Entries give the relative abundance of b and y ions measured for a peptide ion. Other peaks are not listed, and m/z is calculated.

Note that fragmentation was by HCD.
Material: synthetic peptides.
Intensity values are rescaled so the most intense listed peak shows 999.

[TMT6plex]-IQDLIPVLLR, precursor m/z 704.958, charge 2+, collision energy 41
175.119 639 y1
288.203 70 y2
343.254 320 b1
401.287 60 y3
471.313 130 b2
500.355 20 y4
586.340 999 b3
597.408 360 y5
699.424 819 b4
710.492 100 y6
812.508 779 b5
823.576 649 y7
909.561 50 b6
938.603 140 y8
1008.629 140 b7
1066.662 290 y9
1121.713 30 b8

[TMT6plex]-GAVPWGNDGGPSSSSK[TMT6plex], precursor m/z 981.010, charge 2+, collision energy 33
287.192 70 b1
358.229 679 b2
376.276 180 y1
457.297 999 b3
463.308 70 y2
550.340 60 y3
637.372 40 y4
740.429 40 b5
752.865 260 y13++
821.457 170 y6
878.478 120 y7
935.500 689 y8
1026.521 260 b8
1050.526 110 y9
1140.564 40 b10
1221.591 210 y11
1504.723 470 y13

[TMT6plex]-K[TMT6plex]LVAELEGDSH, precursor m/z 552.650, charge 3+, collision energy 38
156.077 999 y1
243.109 350 y2
294.218 120 b1++
350.760 200 b2++
358.136 30 y3
400.294 250 b3++
415.157 60 y4
435.812 170 b4++
500.334 609 b5++
544.200 20 y5
556.876 190 b6++
587.428 40 b1
621.397 140 b7++
649.908 60 b8++
657.284 10 y6
700.512 20 b2
707.421 260 b9++
750.937 30 b10++
799.581 20 b3
870.618 20 b4
999.660 40 b5

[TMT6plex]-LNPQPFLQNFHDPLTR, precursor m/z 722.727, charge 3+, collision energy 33
175.119 140 y1
343.254 130 b1
369.698 100 y6++
457.297 639 b2
486.303 999 y4
554.350 60 b3
601.330 210 y5
682.409 969 b4
738.389 270 y6
742.886 170 y12++
840.938 180 b12++
885.458 190 y7
926.530 230 b6
999.501 310 y8
1039.614 140 b7
1127.559 220 y9
1240.643 110 y10
1484.765 120 y12

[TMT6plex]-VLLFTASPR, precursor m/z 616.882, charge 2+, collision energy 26
175.119 140 y1
272.172 120 y2
329.239 779 b1
359.204 70 y3
430.241 80 y4
442.323 360 b2
531.289 130 y5
555.407 350 b3
678.357 360 y6
702.475 220 b4
791.441 460 y7
803.523 170 b5
874.560 220 b6
904.525 999 y8
961.592 609 b7
1058.645 60 b8

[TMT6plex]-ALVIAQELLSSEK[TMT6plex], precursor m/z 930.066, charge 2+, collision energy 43
301.207 789 b1
376.276 290 y1
414.291 999 b2
505.318 90 y2
513.360 769 b3
592.350 120 y3
626.444 260 b4
679.382 160 y4
697.481 130 b5
792.466 80 y5
825.540 70 b6
905.551 60 y6
954.582 100 b7
1034.593 30 y7
1067.666 40 b8
1162.652 20 y8
1180.750 10 b9
1233.689 40 y9
1346.773 20 y10

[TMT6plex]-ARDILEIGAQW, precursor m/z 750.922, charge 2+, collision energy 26
205.097 60 y1
333.156 100 y2
399.755 10 b5++
404.193 20 y3
461.214 30 y4
464.277 90 b6++
520.819 70 b7++
549.329 80 b8++
572.335 130 b3
574.298 50 y5
584.848 180 b9++
648.877 999 b10++
685.419 20 b4
703.341 20 y6
798.503 70 b5
927.546 150 b6
929.509 40 y8
1040.630 150 b7
1097.652 90 b8
1168.689 290 b9
1296.747 130 b10

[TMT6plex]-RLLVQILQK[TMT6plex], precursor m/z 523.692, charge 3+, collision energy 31
193.639 30 b1++
250.181 20 b2++
252.671 70 y2++
306.723 50 b3++
309.213 130 y3++
356.258 100 b4++
365.755 20 y4++
376.276 460 y1
386.271 20 b1
420.287 879 b5++
429.784 10 y5++
476.829 739 b6++
499.355 10 b2
504.334 999 y2
533.371 679 b7++
597.400 210 b8++
612.439 20 b3
617.418 699 y3
711.508 80 b4
730.502 240 y4
839.566 200 b5
858.561 60 y5
952.651 140 b6
957.629 20 y6
1065.735 60 b7
1070.714 10 y7
1193.793 20 b8

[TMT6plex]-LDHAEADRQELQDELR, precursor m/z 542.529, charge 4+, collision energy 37
175.119 170 y1
288.203 300 y2
298.174 639 b3++
333.692 120 b4++
343.254 50 b1
398.214 90 b5++
417.246 200 y3
433.732 30 b6++
458.281 999 b2
465.567 100 b10+++
491.246 30 b7++
503.262 30 b11+++
532.273 130 y4
545.948 20 b12+++
569.296 30 b8++
570.612 30 y14+++
584.290 30 b13+++
593.812 150 y9++
595.340 200 b3
633.325 20 b9++
651.326 50 y10++
660.331 140 y5
666.377 20 b4
686.844 320 y11++
697.847 160 b10++
751.366 500 y12++
754.389 60 b11++
773.415 80 y6
786.884 450 y13++
795.420 10 b5
818.418 20 b12++
855.414 10 y14++
875.932 50 b13++
902.458 40 y7
940.453 10 b14++
981.484 20 b7
1030.516 40 y8

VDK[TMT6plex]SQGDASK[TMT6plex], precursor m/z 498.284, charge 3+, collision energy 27
215.103 120 b2
267.676 60 y3++
286.684 140 b3++
330.200 110 b4++
376.276 330 y1
394.229 170 b5++
422.740 90 b6++
463.308 739 y2
480.253 240 b7++
534.345 559 y3
572.361 260 b3
639.875 120 y8++
649.372 270 y4
659.393 140 b4
697.388 90 y9++
706.393 999 y5

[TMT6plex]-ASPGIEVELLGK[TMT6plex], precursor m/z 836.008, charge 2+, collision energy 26
301.207 460 b1
376.276 180 y1
388.239 999 b2
433.297 559 y2
542.314 50 b4
546.381 250 y3
642.392 160 y10++
655.398 210 b5
659.465 250 y4
685.908 140 y11++
784.440 260 b6
788.508 200 y5
883.509 140 b7
887.576 230 y6
1012.551 200 b8
1016.619 220 y7
1125.635 170 b9
1129.703 20 y8
1186.724 60 y9
1238.719 220 b10
1283.777 529 y10
1295.741 70 b11
1370.809 230 y11

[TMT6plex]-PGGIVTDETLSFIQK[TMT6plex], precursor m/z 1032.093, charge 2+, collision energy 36
327.223 30 b1
376.276 999 y1
384.244 160 b2
441.266 440 b3
504.334 629 y2
554.350 659 b4
617.418 400 y3
653.418 490 b5
754.466 160 b6
764.487 210 y4
851.519 330 y5
869.493 639 b7
964.603 100 y6
998.536 210 b8
1065.651 100 y7
1099.583 180 b9
1194.693 190 y8
1212.667 170 b10
1299.699 120 b11
1309.720 60 y9
1410.768 110 y10
1446.768 50 b12
1509.836 50 y11
1559.852 50 b13